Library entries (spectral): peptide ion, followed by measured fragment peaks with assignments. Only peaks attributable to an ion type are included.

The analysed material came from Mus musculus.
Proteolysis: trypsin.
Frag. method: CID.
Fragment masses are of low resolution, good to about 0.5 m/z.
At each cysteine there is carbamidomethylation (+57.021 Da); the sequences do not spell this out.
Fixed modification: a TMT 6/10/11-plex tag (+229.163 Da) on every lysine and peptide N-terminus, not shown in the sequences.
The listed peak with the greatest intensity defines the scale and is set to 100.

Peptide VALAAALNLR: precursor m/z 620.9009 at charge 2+
301.19	18	a1
329.16	37	b1 or y6^2
372.13	5	a2
400.22	29	b2
402.10	3	y3
485.17	5	a3
513.21	33	b3
556.14	5	a4
584.20	24	b4
611.83	43	parent-H2O^2
655.19	25	b5
657.17	21	y6
726.13	43	b6
727.16	5	b6+i
728.31	40	y7
839.25	22	b7
840.08	3	b7+i
841.25	39	y8
842.43	4	y8+i
912.40	100	y9
953.35	18	b8
1066.42	11	b9
Reliability: confident